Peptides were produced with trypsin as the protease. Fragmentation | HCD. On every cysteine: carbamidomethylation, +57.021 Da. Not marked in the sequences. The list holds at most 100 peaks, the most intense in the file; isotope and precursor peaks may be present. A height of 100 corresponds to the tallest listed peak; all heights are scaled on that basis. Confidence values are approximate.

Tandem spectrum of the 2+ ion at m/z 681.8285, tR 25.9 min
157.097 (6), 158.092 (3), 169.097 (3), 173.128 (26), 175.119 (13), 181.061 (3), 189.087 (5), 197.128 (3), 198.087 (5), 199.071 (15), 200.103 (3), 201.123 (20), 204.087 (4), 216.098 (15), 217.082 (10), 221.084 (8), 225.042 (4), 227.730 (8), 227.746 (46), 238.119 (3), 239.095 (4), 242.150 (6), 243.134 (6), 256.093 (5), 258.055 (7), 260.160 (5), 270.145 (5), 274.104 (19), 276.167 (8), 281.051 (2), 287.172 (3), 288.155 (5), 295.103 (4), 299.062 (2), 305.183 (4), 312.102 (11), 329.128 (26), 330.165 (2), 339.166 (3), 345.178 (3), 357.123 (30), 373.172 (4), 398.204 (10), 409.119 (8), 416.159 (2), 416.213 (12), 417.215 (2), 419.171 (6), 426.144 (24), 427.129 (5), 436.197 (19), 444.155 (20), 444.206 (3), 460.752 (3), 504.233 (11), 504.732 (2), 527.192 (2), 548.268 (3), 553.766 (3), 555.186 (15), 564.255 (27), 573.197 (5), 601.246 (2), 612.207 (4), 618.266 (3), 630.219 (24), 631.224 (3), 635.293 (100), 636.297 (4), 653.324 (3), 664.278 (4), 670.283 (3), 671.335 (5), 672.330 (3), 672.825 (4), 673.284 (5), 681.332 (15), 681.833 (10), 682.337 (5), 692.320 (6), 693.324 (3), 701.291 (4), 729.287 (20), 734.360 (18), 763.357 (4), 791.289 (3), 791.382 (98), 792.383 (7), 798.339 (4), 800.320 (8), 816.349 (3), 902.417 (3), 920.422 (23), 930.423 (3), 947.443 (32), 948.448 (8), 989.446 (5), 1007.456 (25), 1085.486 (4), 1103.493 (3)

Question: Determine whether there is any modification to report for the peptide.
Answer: No, nothing to report.

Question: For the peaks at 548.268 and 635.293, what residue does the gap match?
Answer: Gap: 87.025 | Match: serine (S) | Residue mass: 87.032

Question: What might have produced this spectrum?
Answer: SLSQPSAGSSGGSQL
Assignment confidence: 0.99

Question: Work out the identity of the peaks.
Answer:
y7 635.293
y11 947.443
a2 173.128
b2 201.123
internal SAG 216.098
b4 416.213
b4-H2O 398.204
y11 isotope 948.448
y8 692.320
y2-H2O 242.150
y2-NH3 243.134
b3 288.155
b3-H2O 270.145
y2 260.160
b7 671.335
internal SAG-H2O 198.087
y7 isotope 636.297
precursor-H2O²⁺ 672.825
b13-H2O 1085.486
y9 763.357
y6 548.268
y7-NH3 618.266
b13 1103.493
b7-H2O 653.324
y5-NH3 444.206
b10 902.417
y8 isotope 693.324
y11-NH3 930.423
b4 isotope 417.215
y3-NH3 330.165

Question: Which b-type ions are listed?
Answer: b2, b3, b4, b7, b10 and b13.

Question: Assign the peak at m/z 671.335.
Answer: At m/z 671.335: b7, corresponding to the first 7 residues (SLSQPSA), charge 1+.